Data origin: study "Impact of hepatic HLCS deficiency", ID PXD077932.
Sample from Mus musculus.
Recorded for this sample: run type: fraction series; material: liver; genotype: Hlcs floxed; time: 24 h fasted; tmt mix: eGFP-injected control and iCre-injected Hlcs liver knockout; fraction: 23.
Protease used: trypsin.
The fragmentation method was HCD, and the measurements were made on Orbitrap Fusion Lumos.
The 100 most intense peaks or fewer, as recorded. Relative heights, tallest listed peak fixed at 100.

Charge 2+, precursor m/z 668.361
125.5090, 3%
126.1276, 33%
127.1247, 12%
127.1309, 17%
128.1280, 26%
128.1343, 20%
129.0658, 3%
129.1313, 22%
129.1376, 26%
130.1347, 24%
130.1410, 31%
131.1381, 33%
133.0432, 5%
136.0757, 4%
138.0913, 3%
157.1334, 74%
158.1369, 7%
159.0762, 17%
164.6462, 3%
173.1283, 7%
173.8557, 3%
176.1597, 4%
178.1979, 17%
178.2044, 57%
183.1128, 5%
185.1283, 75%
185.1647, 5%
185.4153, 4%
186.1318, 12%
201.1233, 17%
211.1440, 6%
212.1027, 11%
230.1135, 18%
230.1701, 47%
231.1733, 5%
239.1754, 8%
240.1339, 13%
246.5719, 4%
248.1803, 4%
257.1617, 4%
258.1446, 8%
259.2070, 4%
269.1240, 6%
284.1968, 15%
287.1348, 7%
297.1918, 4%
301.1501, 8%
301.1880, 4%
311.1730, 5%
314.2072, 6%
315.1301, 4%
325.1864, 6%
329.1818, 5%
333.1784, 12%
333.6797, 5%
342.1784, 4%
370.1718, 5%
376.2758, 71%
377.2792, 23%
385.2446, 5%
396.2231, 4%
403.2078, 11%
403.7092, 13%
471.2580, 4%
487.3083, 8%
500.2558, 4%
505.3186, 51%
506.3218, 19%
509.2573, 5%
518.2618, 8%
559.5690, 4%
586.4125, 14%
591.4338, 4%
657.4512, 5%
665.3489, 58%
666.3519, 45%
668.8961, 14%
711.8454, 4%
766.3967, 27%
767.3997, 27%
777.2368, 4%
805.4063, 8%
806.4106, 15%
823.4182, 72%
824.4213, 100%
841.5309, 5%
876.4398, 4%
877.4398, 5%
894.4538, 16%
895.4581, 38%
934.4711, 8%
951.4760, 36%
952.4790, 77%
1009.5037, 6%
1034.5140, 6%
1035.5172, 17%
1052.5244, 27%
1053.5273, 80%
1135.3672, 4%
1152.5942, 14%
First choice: ALVTGAGTC[Carbamidomethyl]EK[TMT6plex]
Probability: 99%
Other possibilities: nothing close
Modifications: carbamidomethylation on C9 and a TMT 6/10/11-plex tag on K11; Calculated mass: 1334.7067 Da; Explained intensity: 62%; Bonds covered: 9 of 10; Species: Mus musculus; Order taken from the database: A1-L2
Fragment annotation: {"126.1276": "tag reporter", "127.1247": "tag reporter", "127.1309": "tag reporter", "128.1280": "tag reporter", "128.1343": "tag reporter", "129.0658": "int(GA)", "129.1313": "tag reporter", "129.1376": "tag reporter", "130.1347": "tag reporter", "130.1410": "tag reporter", "131.1381": "tag reporter", "133.0432": "imm(C(cam))", "157.1334": "a2", "158.1369": "a2 13C", "159.0762": "int(TG)", "173.1283": "int(VT-CO)", "183.1128": "int(VT-H2O)", "185.1283": "b2", "186.1318": "b2 13C", "201.1233": "int(VT)", "212.1027": "int(TGA-H2O)", "230.1135": "int(TGA)", "230.1701": "whole tag", "231.1733": "whole tag 13C", "240.1339": "int(VTG-H2O)", "258.1446": "int(VTG)", "284.1968": "b3", "287.1348": "int(TGAG)", "314.2072": "int(LVT)", "329.1818": "int(VTGA)", "376.2758": "y1", "377.2792": "y1 13C", "385.2446": "b4", "403.2078": "y5-H2O++", "487.3083": "y2-H2O", "505.3186": "y2", "506.3218": "y2 13C", "665.3489": "y3", "666.3519": "y3 13C", "766.3967": "y4", "805.4063": "y5-H2O", "823.4182": "y5", "876.4398": "y6-H2O", "894.4538": "y6", "951.4760": "y7", "1034.5140": "y8-H2O", "1052.5244": "y8"}